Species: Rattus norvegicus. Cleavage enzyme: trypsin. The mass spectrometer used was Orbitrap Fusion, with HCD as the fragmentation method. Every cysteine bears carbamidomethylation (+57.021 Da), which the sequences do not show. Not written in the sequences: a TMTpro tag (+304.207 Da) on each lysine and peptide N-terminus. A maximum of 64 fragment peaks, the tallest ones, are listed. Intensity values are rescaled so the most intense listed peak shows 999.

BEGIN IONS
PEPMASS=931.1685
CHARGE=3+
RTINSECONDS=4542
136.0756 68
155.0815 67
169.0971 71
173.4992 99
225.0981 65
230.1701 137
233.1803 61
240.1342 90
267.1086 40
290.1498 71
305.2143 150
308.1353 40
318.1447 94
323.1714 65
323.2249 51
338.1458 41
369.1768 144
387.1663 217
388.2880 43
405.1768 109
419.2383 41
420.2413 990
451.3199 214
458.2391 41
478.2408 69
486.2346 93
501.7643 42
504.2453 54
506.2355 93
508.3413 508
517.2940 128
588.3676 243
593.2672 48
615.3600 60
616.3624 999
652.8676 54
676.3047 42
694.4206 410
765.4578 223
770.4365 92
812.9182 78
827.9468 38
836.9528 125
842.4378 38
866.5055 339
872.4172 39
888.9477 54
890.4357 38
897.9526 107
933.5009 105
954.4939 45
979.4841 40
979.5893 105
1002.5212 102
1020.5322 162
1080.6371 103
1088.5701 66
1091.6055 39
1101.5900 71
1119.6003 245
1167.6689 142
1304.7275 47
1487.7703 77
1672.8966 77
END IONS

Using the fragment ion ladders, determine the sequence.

The precursor is at m/z 931.1685, its charge is 3+, and its neutral mass is 2790.484 Da.

y ions read from the C-terminal end; the starting point is water plus a proton (19.018):
y1 451.3199: +432.3021 = K(+304.21)
y2 508.3413: +57.0214 = G
y3 694.4206: +186.0793 = W
y4 765.4578: +71.0372 = A
y5 866.5055: +101.0477 = T
y6 979.5893: +113.0838 = L/I
y7 1080.6371: +101.0478 = T
y8 1167.6689: +87.0318 = S
y9 1304.7275: +137.0586 = H
y? 1672.8966: +368.1691 = a gap, left open
Gap from the last y ion to MH+: 1118.59 = a gap, left open

Beginning at a proton (1.007), read the b ions from the N-terminus:
b1 420.2413: +419.2340 = D with the terminal +304.21
b2 517.2940: +97.0527 = P
b3 616.3624: +99.0684 = V
b5 770.4365: +154.0741 = a gap, perhaps G + P
b6 933.5009: +163.0644 = Y
b7 1020.5322: +87.0313 = S
b8 1119.6003: +99.0681 = V
b? 1487.7703: +368.1700 = a gap, left open

That gives DPV[154.0741]YSV[368.1700]HSTLTAWGK; these steps do not settle the rest. Leu and Ile weigh the same, so both are written L.

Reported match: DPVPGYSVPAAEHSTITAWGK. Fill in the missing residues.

PG accounts for the 154.0741 gap (calc. 154.074).
PAAE accounts for the 368.1700 gap (calc. 368.170).
The peptide's calculated mass is 2790.484 Da.

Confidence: very strong
Assignments:
m/z 451.3199: y1
m/z 508.3413: y2
m/z 694.4206: y3
m/z 765.4578: y4
m/z 866.5055: y5
m/z 979.5893: y6
m/z 1080.6371: y7
m/z 1167.6689: y8
m/z 1304.7275: y9
m/z 652.8676: y9(2+)
m/z 1672.8966: y13
m/z 836.9528: y13(2+)
m/z 1088.5701: y18(2+)
m/z 420.2413: b1
m/z 517.2940: b2
m/z 616.3624: b3
m/z 770.4365: b5
m/z 933.5009: b6
m/z 1020.5322: b7
m/z 1119.6003: b8
m/z 1487.7703: b12
m/z 812.9182: b13(2+)
m/z 827.9468: y13-H2O(2+)
m/z 1002.5212: b7-H2O
m/z 1101.5900: b8-H2O
m/z 897.9526: b15-H2O(2+)
m/z 954.4939: b16-H2O(2+)
m/z 588.3676: a3
m/z 1091.6055: a8
m/z 155.0815: PG internal
m/z 169.0971: PA internal
m/z 225.0981: HS internal
m/z 240.1342: PAA internal
m/z 267.1086: EH internal
m/z 318.1447: PGY internal
m/z 338.1458: AEH internal
m/z 369.1768: PAAE internal
m/z 405.1768: PGYS internal
m/z 504.2453: PGYSV internal
m/z 506.2355: PAAEH internal
m/z 593.2672: PAAEHS internal
m/z 136.0756: imm. Y
m/z 305.2143: intact tag